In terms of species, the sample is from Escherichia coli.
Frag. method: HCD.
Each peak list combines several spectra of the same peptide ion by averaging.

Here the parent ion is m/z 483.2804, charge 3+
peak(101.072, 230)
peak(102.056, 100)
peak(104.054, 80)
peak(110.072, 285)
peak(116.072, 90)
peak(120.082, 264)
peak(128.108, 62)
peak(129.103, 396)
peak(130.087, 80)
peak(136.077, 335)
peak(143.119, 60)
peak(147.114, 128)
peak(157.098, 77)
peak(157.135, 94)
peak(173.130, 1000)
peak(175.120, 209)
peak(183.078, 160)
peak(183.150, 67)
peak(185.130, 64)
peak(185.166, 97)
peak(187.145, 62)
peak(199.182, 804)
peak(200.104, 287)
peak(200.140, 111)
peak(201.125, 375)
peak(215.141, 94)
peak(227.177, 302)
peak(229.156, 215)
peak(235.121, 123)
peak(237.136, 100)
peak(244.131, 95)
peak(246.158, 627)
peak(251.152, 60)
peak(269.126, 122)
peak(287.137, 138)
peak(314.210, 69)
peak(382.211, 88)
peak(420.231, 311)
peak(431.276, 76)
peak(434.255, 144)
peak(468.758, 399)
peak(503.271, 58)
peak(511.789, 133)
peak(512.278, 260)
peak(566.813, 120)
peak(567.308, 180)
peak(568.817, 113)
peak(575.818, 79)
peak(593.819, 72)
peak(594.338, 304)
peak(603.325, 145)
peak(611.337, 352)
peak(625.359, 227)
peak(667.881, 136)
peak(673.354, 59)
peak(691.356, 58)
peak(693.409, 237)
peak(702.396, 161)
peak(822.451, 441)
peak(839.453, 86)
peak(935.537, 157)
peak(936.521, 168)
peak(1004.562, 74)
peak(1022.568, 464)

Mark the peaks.
immonium Q 101.072; immonium E 102.056; y1-H2O 129.103; y1-NH3 130.087; immonium Y 136.077; y1 147.114; a2 199.182; b2 227.177; internal AQS-H2O 269.126; internal AQS 287.137; y3 431.276; y8-NH3++ 503.271; y8++ 511.789; y9-H2O++ 566.813; y9-NH3++ 567.308; y9++ 575.818; y4 594.338; y10++ 611.337; y11++ 667.881; y5 693.409; y6 822.451; y7 935.537; y8-H2O 1004.562; y8 1022.568

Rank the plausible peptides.
- ILAQSIEVYQRK (confidence 99%)

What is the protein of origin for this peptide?
Protein translocase subunit SecA (secA, P10408), residues 739 to 750.

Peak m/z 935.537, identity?
m/z 935.537 is assigned as y7, that is, the last 7 residues (IEVYQRK), charge 1+.

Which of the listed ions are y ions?
y1, y3, y4, y5, y6, y7, y8, y9, y10 and y11.